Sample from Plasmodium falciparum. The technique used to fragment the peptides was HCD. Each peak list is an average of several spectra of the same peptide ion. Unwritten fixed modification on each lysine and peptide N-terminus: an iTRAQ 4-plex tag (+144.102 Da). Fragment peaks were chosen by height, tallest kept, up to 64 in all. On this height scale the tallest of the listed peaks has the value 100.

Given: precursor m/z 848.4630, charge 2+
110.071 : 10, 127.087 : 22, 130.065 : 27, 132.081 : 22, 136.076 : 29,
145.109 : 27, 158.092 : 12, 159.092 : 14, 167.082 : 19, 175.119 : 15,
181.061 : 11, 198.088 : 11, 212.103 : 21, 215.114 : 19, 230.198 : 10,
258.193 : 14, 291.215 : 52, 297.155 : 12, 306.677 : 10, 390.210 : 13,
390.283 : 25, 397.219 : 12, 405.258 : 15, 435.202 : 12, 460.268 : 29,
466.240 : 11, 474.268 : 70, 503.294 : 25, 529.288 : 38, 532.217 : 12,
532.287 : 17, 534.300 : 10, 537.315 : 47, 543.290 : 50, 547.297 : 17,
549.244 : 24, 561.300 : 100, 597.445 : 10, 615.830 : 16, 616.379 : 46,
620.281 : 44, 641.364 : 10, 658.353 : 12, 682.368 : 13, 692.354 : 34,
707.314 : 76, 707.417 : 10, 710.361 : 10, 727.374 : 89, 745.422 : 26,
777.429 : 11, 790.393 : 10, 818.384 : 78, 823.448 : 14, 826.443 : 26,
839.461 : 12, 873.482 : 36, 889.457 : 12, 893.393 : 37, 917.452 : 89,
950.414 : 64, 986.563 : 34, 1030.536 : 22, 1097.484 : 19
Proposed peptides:
* LW[+15.9949]SYLQELLQSR (firm)
Modified residues: oxidation on W2
Theoretical neutral mass: 1694.9114 Da
Backbone bonds with an ion: 10 of 11
Assigned peaks:
mz,ion
136.08,immonium Y
145.11,intact tag
158.09,y1-NH3
159.09,immonium W
175.12,y1
230.20,a1
258.19,b1
390.21,y3
460.27,b2
503.29,y4
529.29,b3-H2O
547.30,b3
616.38,y5
682.37,a4
692.35,b4-H2O
710.36,b4
745.42,y6
823.45,b5
839.46,parent-H2O++
873.48,y7
986.56,y8